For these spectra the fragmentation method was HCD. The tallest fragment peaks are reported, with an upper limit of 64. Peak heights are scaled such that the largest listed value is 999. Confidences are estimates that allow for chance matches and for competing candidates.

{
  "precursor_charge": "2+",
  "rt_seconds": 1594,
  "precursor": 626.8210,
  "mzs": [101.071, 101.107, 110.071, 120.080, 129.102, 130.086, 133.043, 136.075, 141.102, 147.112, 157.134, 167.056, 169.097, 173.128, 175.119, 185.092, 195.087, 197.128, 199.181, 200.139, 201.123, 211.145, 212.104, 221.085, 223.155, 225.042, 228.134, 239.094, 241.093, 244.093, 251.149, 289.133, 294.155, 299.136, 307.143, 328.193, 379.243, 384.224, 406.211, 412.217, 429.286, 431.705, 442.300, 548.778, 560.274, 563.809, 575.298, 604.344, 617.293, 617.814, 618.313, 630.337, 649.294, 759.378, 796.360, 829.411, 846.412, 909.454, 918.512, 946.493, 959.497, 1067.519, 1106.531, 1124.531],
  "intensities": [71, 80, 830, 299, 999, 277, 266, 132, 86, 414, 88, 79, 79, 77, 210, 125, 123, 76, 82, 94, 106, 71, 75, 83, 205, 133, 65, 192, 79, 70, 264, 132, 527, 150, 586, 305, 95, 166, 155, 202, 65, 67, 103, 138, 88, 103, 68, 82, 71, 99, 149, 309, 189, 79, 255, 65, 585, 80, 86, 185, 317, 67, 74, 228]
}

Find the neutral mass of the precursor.
1251.627 Da, from (m/z − 1.00728) × 2.

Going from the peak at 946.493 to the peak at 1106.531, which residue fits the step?
Subtraction gives 160.038, which matches the residue mass of cysteine (C) with carbamidomethylation (160.031).

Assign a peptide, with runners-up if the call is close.
KGGTLFGGEVC[+57.0215]K [0.99]

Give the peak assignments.
a1 101.107
imm(F) 120.080
y1-18 129.102
y1-17 130.086
imm(C(cam)) 133.043
y1 147.112
b2-17 169.097
internal GGE 244.093
y2-18 289.133
y2 307.143
y3 406.211
b6 604.344
parent-18(2+) 617.814
parent-17(2+) 618.313
y6 649.294
y7 796.360
b9-18 829.411
y8 909.454
b10 946.493
y10 1067.519
b11 1106.531
y11 1124.531

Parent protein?
Lamina-associated polypeptide 2, isoform alpha (TMPO, P42166), residues 674 to 685.